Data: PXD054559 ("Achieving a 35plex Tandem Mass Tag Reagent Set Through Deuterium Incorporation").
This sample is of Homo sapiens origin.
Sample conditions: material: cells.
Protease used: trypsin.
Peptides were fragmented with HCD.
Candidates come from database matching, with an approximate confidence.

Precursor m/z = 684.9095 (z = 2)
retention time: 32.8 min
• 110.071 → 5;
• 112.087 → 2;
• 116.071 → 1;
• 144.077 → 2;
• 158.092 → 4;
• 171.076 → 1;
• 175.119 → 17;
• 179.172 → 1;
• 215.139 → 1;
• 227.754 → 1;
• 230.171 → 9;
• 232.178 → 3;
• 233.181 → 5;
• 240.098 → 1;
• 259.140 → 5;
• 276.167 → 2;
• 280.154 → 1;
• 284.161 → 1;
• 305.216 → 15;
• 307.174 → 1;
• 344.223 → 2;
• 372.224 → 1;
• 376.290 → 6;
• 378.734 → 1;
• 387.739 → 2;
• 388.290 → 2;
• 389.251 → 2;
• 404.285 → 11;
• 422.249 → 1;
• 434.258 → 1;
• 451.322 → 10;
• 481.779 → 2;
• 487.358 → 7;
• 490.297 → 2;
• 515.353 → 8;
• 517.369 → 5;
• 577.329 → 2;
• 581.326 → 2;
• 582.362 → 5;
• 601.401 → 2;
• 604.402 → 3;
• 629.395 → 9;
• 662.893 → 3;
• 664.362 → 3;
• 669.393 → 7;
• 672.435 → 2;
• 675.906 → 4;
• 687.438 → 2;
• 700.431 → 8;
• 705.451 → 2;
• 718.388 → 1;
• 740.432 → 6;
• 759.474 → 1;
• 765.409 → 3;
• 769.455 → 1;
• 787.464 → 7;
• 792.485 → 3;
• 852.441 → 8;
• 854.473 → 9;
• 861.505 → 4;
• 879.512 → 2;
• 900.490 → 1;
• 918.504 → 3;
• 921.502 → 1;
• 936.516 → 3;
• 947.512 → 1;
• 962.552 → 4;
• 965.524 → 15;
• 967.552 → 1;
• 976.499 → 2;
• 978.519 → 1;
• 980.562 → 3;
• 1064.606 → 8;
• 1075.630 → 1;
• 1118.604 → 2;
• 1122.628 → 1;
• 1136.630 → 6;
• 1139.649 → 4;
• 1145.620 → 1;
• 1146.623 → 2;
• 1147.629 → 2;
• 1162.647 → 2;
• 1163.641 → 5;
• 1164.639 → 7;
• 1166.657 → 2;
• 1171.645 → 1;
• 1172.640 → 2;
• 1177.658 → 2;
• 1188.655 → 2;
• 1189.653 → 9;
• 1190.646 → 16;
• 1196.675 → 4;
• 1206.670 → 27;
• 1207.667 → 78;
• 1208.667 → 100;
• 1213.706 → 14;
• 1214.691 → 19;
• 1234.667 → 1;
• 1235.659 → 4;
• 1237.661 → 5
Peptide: (+304.21)-VLSTSSTLTR, probability 90%
Molecular formula: C52[13C]7H106N14[15N]2O20
Bond coverage: 9 of 9
Protein match: Integrin beta-4 (ITGB4, P16144)
Measured neutral mass: 1367.804 Da
Order not fixed by the main ion series: none
Matched peaks: 112.087 imm(R-NH3) | 158.092 y1-NH3 | 175.119 y1 | 259.140 y2-NH3 | 276.167 y2 | 305.216 tag ion | 372.224 y3-NH3 | 376.290 a1 | 389.251 y3 | 404.285 b1 | 490.297 y4 | 517.369 b2 | 577.329 y5 | 604.402 b3 | 664.362 y6 | 675.906 prec-H2O++ | 687.438 b4-H2O | 705.451 b4 | 765.409 y7 | 792.485 b5 | 852.441 y8 | 861.505 b6-H2O | 879.512 b6 | 947.512 y9-H2O | 962.552 b7-H2O | 965.524 y9 | 980.562 b7 | 1075.630 b8-H2O